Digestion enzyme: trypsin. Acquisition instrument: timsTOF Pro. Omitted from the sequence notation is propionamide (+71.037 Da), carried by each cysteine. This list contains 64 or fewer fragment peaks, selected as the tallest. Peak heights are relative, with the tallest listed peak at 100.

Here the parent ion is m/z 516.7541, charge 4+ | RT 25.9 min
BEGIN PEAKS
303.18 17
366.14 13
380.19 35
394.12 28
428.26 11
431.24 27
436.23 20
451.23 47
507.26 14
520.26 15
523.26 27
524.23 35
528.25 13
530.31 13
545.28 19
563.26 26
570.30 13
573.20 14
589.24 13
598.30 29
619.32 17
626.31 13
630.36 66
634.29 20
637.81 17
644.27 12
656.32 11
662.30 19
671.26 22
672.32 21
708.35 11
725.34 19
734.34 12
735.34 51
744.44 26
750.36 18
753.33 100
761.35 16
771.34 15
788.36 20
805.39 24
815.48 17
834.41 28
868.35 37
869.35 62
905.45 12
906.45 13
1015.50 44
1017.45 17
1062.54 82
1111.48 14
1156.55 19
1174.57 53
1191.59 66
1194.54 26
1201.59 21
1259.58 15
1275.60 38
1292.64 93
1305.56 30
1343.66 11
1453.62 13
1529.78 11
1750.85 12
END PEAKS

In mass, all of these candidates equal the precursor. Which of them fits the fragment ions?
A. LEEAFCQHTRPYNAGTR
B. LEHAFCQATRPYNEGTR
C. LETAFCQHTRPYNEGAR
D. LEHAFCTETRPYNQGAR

D, sequence LEHAFCTETRPYNQGAR. Count of matched b and y ions: 0 for A, 4 for B, 1 for C and 12 for D.

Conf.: 99%
Labelled peaks:
303.18  y3
380.19  b3
431.24  y4
451.23  b4
523.26  y9-NH3(2+)
528.25  y5-NH3
545.28  y5
570.30  a5
598.30  b5
637.81  y11-H2O(2+)
708.35  y6
725.34  y12-NH3(2+)
788.36  y7-NH3
805.39  y7
1062.54  y9
1174.57  y10-NH3
1191.59  y10
1259.58  b10
1275.60  y11-NH3
1292.64  y11